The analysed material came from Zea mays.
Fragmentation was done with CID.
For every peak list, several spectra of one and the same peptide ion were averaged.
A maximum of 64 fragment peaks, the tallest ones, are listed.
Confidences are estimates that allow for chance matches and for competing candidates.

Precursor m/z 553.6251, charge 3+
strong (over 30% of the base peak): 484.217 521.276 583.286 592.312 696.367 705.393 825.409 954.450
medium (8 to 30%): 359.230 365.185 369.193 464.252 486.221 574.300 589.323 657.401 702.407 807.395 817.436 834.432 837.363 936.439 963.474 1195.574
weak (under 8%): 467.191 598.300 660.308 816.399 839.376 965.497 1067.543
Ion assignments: 369.193 [y3], 484.217 [y4], 583.286 [y5], 696.367 [y6], 825.409 [y7], 954.450 [y8], 1067.543 [y9], 1195.574 [y11], 598.300 [y11²⁺], 365.185 [b4], 464.252 [b5], 521.276 [b6], 592.312 [b7], 705.393 [b8], 834.432 [b9], 963.474 [b10], 467.191 [y4-NH3], 807.395 [y7-H2O], 936.439 [y8-H2O], 574.300 [b7-H2O]
Possible identities:
#1 HGAVVGALEELVDHGR (0.99)
Modifications: none; Theoretical neutral mass: 1657.8536 Da; Share of listed intensity explained: 83%